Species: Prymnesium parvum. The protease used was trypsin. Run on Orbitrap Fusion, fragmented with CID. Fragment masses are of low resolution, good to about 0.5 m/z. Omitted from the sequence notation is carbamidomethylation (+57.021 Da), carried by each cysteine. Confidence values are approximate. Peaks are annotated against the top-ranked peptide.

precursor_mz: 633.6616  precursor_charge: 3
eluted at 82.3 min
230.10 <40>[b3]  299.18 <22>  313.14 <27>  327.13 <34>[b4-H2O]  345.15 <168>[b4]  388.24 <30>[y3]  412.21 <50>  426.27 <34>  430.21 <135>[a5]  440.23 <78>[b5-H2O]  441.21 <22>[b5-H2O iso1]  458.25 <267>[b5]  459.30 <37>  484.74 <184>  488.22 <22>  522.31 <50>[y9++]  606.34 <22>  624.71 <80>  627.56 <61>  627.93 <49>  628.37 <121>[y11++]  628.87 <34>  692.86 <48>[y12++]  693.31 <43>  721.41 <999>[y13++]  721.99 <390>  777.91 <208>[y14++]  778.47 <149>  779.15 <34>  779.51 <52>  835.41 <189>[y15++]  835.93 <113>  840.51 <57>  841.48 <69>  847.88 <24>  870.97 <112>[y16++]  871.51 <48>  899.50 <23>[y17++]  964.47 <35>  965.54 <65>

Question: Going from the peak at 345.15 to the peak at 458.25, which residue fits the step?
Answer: The difference is 113.10, which corresponds to leucine or isoleucine (L/I), residue mass 113.08.

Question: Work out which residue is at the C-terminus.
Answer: Lysine, written K.

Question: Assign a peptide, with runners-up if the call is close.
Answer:
  TGADIGEPDIDRLSAQIK | 99%